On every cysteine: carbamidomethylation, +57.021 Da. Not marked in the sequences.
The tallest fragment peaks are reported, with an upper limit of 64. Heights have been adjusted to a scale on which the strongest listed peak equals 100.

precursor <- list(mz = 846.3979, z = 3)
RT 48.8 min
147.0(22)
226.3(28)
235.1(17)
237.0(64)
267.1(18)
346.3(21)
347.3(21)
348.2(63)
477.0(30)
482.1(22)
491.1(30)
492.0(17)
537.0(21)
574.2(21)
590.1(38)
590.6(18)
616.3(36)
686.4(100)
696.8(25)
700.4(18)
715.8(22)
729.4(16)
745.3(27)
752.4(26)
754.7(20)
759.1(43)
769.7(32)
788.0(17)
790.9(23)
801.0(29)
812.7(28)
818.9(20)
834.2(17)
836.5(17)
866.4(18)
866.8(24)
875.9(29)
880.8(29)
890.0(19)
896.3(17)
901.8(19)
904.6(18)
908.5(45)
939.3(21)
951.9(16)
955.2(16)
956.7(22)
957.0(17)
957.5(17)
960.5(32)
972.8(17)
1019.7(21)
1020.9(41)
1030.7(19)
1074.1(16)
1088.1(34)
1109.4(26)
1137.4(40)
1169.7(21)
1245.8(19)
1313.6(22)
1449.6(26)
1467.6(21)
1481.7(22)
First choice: TYSEHPEKVNKDNEEFLESNK, very high, 99%
Modified residues: none
Monoisotopic mass: 2536.1718 Da
Precursor mass error: +0.0 ppm
Bond coverage: 11 of 20
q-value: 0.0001
Taxon: Mus musculus
Measured neutral mass: 2536.172 Da
Stretches of unproven order: P6-K11, N13-E14, E15-F16, L17-E18, S19-N20
What each peak is:
y1 147.0
a2 237.0
y3 348.2
y4 or b12^3 477.0
y5 590.1
y17^3 686.4
y18^3 729.4
y20^3 812.7
b14^2 836.5
y7 866.4
y16^2 960.5
y9 1109.4
y19^2 1137.4
b11 1313.6

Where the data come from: Material from Mus musculus was analysed. The proteins were cleaved with trypsin. The fragment scans are low resolution (about ±0.5 m/z).